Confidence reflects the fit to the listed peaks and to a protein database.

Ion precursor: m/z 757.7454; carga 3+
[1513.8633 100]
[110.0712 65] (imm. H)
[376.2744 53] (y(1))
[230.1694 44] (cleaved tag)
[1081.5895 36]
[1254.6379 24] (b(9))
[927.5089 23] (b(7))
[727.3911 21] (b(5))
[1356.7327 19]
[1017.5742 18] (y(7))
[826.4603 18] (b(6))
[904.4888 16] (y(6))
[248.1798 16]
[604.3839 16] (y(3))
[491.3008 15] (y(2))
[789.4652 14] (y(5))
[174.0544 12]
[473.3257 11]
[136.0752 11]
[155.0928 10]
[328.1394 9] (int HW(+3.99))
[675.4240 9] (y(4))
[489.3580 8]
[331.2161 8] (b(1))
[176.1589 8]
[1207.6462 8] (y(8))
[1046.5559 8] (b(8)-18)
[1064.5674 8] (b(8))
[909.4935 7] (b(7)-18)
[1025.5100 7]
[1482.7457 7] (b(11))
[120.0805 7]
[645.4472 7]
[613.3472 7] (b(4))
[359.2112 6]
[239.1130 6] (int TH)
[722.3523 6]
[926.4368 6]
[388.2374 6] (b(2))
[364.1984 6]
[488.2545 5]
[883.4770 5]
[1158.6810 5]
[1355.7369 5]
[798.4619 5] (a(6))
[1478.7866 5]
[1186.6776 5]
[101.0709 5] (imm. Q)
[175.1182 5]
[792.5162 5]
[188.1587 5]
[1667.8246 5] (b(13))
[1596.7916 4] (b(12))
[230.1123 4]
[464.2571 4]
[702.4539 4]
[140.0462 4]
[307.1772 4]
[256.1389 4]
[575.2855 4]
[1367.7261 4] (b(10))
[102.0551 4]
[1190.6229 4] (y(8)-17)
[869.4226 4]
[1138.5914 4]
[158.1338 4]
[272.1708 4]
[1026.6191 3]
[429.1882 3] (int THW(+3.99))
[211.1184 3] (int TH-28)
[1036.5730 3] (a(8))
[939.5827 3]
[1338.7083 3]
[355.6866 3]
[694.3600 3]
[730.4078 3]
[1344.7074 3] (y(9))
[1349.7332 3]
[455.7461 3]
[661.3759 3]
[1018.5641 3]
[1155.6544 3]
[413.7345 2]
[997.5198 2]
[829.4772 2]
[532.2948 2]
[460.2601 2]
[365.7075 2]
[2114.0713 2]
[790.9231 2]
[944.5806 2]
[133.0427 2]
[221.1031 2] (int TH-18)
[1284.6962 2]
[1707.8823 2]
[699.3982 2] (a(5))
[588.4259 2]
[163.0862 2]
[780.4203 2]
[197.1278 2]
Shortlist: {"(+229.16)-TGPQNVTHW(+3.99)LDNALDK(+229.16)": "90%"}
Modified residues: a TMT 6/10/11-plex tag on the N-terminus, oxidation to kynurenine on W9 and a TMT 6/10/11-plex tag on K16; Error: +3.6 ppm; Organism: Nematostella vectensis; Observed mass: 2270.214 Da; Stretches of unproven order: P3-Q4

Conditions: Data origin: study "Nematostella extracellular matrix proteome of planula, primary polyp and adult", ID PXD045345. Sample source (organism): Nematostella vectensis. Sample details: material: decellularized mesoglea (extracellular matrix). The proteins underwent trypsin digestion. Instrument | Q Exactive.